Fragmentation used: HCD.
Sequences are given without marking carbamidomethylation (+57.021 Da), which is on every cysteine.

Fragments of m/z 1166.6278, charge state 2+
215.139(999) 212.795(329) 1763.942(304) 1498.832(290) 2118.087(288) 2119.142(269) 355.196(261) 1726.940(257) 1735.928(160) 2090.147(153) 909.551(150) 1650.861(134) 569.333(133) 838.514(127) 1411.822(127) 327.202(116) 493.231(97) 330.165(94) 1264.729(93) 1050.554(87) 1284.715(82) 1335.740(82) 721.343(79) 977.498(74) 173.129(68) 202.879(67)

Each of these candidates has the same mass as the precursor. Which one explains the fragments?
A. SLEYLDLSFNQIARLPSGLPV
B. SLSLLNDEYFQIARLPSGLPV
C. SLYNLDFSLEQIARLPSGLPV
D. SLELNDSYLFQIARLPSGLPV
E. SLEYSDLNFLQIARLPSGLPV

Candidate A, SLEYLDLSFNQIARLPSGLPV.

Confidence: very high, 99%
Interpreted peaks:
173.129,a2
215.139,y2
330.165,b3
355.196,int. LPSG
493.231,b4
569.333,y6
721.343,b6
838.514,y8
909.551,y9
1050.554,b19-H2O++
1264.729,y12
1411.822,y13
1498.832,y14
1650.861,b14
1726.940,y16
1735.928,a15
1763.942,b15
2118.087,b19